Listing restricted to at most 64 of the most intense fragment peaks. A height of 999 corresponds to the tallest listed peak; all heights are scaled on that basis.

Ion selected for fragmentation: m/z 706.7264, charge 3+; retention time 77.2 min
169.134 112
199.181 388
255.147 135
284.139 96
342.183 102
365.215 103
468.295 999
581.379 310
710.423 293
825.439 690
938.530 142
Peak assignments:
- y4, 468.295
- y5, 581.379
- y6, 710.423
- y7, 825.439
- y8, 938.530
- y2-NH3, 255.147
- a2, 199.181
- PW internal, 284.139
Call: LLEPWLGSGLNIDELPVPR (probable)
PTMs: none
Calculated monoisotopic mass: 2117.1521 Da
Error: +2.5 ppm
Explained intensity: 91%
Cleavages seen: 5 of 18
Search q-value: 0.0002
Observed mass: 2117.157 Da
Order not fixed by the main ion series: L1-N11, P16-R19

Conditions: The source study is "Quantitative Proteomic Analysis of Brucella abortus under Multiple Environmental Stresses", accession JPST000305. Species sampled: Brucella abortus. The sample was digested using trypsin. For these measurements the instrument was Q Exactive.